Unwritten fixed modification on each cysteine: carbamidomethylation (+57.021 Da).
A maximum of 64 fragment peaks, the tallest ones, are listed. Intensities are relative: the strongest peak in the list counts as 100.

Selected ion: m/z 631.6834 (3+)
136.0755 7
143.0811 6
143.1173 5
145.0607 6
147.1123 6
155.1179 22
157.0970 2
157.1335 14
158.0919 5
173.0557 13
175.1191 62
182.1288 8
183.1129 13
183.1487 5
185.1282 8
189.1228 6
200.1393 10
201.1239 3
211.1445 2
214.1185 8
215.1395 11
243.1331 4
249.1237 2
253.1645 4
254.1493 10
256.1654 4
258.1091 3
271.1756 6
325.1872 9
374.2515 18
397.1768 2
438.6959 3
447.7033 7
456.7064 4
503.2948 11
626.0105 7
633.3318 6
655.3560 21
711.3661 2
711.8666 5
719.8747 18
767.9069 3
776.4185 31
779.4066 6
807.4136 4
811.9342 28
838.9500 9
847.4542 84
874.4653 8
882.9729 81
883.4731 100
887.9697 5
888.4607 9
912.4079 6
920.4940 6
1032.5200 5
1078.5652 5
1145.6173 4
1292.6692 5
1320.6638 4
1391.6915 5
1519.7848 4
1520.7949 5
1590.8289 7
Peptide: KAAALEFLNRFEEAKR (high, 99%)
Chemical formula: C85H137N25O24 | Calculated monoisotopic mass: 1892.0268 Da | Error: +0.8 ppm | Matched intensity: 79% | Source protein: Stress-induced-phosphoprotein 1 (STIP1, P31948) | Residues: 78-93 | Observed mass: 1892.028 Da
Annotation: 143.0811 = int AA | 157.1335 = int AL-CO | 158.0919 = y1-NH3 | 175.1191 = y1 | 182.1288 = b2-H2O | 183.1129 = b2-NH3 | 185.1282 = int AL | 200.1393 = b2 | 214.1185 = int AAA | 215.1395 = int LE-CO | 243.1331 = int LE | 253.1645 = b3-H2O | 254.1493 = b3-NH3 | 256.1654 = int AAL | 271.1756 = b3 | 325.1872 = b4-NH3 | 374.2515 = y3 | 503.2948 = y4 | 626.0105 = p-NH3^3 | 655.3560 = y10^2 | 711.3661 = y11-NH3^2 | 719.8747 = y11^2 | 767.9069 = y12-NH3^2 | 776.4185 = y12^2 | 779.4066 = y6 | 811.9342 = y13^2 | 847.4542 = y14^2 | 874.4653 = y15-NH3^2 | 882.9729 = y15^2 | 883.4731 = y15^2 13C | 1032.5200 = y8-NH3 | 1292.6692 = y10-NH3 | 1519.7848 = b13 | 1520.7949 = b13 13C | 1590.8289 = b14

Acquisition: This one is from Homo sapiens. Conditions of this sample: material: lung tissue; clinical group: lung squamous cell carcinoma tumor; method: label-free LC-MS/MS, Q Exactive, basic reversed-phase fractionation; fraction: bRPLC fraction 01. Protease: trypsin. How were the ions fragmented? By HCD.